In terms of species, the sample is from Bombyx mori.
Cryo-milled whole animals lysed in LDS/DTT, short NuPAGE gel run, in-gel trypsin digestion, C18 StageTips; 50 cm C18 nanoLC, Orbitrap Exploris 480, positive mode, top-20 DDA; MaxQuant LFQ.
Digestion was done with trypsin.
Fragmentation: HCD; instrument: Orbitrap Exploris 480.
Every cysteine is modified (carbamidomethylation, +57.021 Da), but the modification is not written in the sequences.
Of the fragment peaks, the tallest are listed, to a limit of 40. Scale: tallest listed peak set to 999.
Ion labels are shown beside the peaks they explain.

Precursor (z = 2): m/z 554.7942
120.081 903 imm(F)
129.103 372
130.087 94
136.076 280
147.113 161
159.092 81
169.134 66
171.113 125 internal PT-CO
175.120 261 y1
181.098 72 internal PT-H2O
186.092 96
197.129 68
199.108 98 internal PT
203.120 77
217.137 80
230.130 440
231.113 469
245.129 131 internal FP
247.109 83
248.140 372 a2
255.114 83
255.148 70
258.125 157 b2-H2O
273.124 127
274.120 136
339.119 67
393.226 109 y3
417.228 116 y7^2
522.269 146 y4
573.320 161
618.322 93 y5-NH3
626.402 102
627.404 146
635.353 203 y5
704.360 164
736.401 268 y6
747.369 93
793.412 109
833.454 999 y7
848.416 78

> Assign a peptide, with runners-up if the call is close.
QFPTLEFAR
Match confidence: secure

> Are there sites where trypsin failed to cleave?
No.

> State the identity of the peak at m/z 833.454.
At m/z 833.454 the ion is y7, which denotes the last 7 residues (PTLEFAR), charge 1+.

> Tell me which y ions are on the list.
y1, y3, y4, y5, y6 and y7.

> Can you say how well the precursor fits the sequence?
Error in ppm: +2.3 (calculated m/z 554.7929).